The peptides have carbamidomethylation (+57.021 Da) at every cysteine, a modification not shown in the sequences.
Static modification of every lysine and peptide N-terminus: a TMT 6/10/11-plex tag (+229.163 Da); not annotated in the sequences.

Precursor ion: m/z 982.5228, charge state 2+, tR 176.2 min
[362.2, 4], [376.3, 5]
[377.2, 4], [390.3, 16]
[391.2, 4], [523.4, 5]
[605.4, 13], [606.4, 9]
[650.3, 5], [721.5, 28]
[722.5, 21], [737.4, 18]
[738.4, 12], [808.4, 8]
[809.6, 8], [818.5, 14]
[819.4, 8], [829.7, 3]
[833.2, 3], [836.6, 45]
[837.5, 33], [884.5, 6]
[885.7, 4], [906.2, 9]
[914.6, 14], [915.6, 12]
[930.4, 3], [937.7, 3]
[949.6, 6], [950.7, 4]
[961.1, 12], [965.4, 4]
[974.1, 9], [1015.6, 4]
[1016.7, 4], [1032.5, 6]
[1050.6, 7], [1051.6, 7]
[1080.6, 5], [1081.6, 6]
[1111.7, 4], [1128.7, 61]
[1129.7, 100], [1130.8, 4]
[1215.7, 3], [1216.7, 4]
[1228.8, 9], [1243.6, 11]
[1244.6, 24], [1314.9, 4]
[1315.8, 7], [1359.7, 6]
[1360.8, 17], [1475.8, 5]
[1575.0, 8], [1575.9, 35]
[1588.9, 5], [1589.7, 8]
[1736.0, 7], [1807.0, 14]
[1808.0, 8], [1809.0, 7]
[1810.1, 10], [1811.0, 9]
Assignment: CPYSVPFYPTFK, 99%
Chemical formula: C90[13C]8H140N16[15N]2O22S
Theoretical neutral mass: 1963.0319 Da
Explained intensity: 38%
Bond coverage: 8 of 11
Protein: mRNA export factor GLE1 (GLE1, Q53GS7)
Location: 528-539
Taxon: Homo sapiens
Precursor neutral mass: 1963.031 Da
Peak annotations: 376.3 y1, 523.4 y2, 721.5 y4, 884.5 y5, 1128.7 y7, 1314.9 y9, 1575.0 y11, 390.3 b1, 650.3 b3, 737.4 b4, 836.6 b5, 1080.6 b7, 1243.6 b8, 1588.9 b11, 1111.7 y7-17, 605.4 y8-18^2+, 818.5 b5-18, 362.2 a1, 808.4 a5, 1215.7 a8, 391.2 b1 isotope, 819.4 b5-18 isotope, 885.7 y5 isotope

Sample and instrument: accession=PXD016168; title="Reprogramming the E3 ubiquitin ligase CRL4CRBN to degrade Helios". Source species: Homo sapiens. Recorded for this sample: run type: fraction series; strain: Jurkat; material: cells; health: T-cell acute lymphoblastic leukemia cell line; time: 4 hours; tmt channels: vehicle (DMSO) x3, ALV1 1 µM, ALV2 1 µM; fraction: 11. Proteins were digested with trypsin. Measured on Orbitrap Fusion Lumos (CID). Fragments were measured at unit resolution, so match them within 0.5 m/z.